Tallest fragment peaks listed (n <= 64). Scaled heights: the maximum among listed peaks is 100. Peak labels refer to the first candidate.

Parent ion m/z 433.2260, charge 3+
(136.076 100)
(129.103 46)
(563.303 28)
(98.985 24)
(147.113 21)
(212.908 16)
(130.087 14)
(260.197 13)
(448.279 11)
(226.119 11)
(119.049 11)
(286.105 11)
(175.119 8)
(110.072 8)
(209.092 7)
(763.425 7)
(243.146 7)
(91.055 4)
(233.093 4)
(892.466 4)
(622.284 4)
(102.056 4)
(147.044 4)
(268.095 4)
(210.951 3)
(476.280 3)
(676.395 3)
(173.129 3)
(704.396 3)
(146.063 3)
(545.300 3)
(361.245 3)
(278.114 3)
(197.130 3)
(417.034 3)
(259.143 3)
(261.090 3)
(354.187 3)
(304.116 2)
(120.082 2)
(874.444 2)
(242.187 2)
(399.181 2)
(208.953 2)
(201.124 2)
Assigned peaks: 147.113 y1 | 260.197 y2 | 361.245 y3 | 448.279 y4 | 563.303 y5 | 676.395 y6 | 763.425 y7 | 892.466 y8 | 278.114 b2 | 622.284 b5 | 129.103 y1-H2O | 130.087 y1-NH3 | 242.187 y2-H2O | 545.300 y5-H2O | 874.444 y8-H2O | 261.090 b2-NH3 | 173.129 internal SI-CO | 201.124 internal SI | 243.146 internal NK | 286.105 internal DST-H2O | 304.116 internal DST | 102.056 imm E | 136.076 imm Y
Top hit: YNKESIDSTLK
Confidence: very high, 99%
Modifications: none
Molecular formula: C56H92N14O21
Backbone bonds with an ion: 9 of 10
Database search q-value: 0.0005

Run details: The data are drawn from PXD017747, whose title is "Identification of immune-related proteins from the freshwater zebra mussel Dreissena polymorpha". This one is from Dreissena polymorpha. Protease: trypsin. Recorded on Q Exactive HF.